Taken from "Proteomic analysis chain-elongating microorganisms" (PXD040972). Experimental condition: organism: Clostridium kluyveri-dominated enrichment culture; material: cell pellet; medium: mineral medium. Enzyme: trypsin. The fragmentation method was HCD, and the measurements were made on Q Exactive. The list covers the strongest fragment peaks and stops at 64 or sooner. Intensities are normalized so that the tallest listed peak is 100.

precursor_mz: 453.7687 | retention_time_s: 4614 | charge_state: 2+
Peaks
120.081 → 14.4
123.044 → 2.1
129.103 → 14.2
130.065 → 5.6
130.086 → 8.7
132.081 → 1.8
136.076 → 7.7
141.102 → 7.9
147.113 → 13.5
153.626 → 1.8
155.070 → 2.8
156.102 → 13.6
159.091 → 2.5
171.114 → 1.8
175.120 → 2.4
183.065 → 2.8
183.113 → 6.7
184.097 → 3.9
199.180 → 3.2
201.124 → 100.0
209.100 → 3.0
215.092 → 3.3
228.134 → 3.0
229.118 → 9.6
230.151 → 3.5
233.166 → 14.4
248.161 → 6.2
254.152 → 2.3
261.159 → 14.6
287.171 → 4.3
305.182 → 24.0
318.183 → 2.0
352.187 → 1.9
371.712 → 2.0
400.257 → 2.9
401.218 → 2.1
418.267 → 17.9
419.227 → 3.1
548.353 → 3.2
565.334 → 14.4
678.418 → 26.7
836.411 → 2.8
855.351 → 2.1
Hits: {"DILFIGTK": "secure"}
Modifications: none | Error: +0.7 ppm | Backbone bonds with an ion: 6 of 7 | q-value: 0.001 | Residues the ladder does not order: D1-I2
Identified fragments: a2+ at 201.124, y6+ at 678.418, y3+ at 305.182, y4+ at 418.267, int LF at 261.159, y5+ at 565.334, immonium F at 120.081, int LF-CO at 233.166, y1-H2O+ at 129.103, y1+ at 147.113, b2+ at 229.118, y1-NH3+ at 130.086, y2+ at 248.161, y3-H2O+ at 287.171, y2-H2O+ at 230.151, int FIGT at 419.227, y4-H2O+ at 400.257, int FIG at 318.183, int IG at 171.114